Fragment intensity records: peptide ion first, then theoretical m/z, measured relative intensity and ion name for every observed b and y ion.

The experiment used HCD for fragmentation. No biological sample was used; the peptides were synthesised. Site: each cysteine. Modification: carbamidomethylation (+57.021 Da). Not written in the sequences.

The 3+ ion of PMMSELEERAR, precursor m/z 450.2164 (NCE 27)
(175.119 20) <y1>,
(229.101 100) <b2>,
(266.154 70) <y4++>,
(360.141 10) <b3>,
(387.217 50) <y6++>,
(402.257 10) <y3>,
(451.738 20) <y7++>,
(495.254 210) <y8++>,
(560.774 999) <y9++>,
(626.295 869) <y10++>

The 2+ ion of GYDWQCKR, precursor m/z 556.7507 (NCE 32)
(175.119 350) <y1>,
(221.092 320) <b2>,
(296.155 20) <y4++>,
(303.214 110) <y2>,
(336.119 290) <b3>,
(389.195 559) <y5++>,
(446.708 639) <y6++>,
(463.245 509) <y3>,
(522.198 60) <b4>,
(528.240 200) <y7++>,
(591.303 819) <y4>,
(650.257 20) <b5>,
(777.382 649) <y5>,
(892.409 999) <y6>

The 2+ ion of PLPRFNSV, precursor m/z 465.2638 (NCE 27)
(118.086 20) <y1>,
(205.118 20) <y2>,
(211.144 200) <b2>,
(360.195 30) <y6++>,
(406.724 30) <b7++>,
(719.383 999) <y6>,
(725.409 30) <b6>,
(812.441 30) <b7>,
(832.468 60) <y7>

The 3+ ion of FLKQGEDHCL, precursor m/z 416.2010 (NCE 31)
(132.102 338) <y1>,
(261.160 189) <b2>,
(292.133 878) <y2>,
(429.191 580) <y3>,
(429.674 54) <y7++>,
(493.722 756) <y8++>,
(517.313 95) <b4>,
(544.218 297) <y4>,
(550.264 162) <y9++>,
(558.251 230) <b9++>,
(673.261 149) <y5>,
(730.282 999) <y6>,
(818.404 81) <b7>,
(858.341 378) <y7>,
(986.436 81) <y8>

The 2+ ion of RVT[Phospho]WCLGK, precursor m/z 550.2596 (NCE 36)
(147.113 579) <y1>,
(204.134 999) <y2>,
(256.177 480) <b2>,
(317.218 340) <y3>,
(437.191 40) <b3>,
(477.249 180) <y4>,
(663.328 120) <y5>,
(783.301 210) <b5>,
(896.385 50) <b6>,
(953.406 40) <b7>

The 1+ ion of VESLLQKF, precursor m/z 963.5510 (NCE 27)
(229.118 160) <b2>,
(294.181 490) <y2>,
(316.150 370) <b3>,
(422.240 999) <y3>,
(429.234 709) <b4>,
(535.324 350) <y4>,
(542.318 709) <b5>,
(648.408 300) <y5>,
(670.377 989) <b6>,
(735.440 709) <y6>,
(798.472 569) <b7>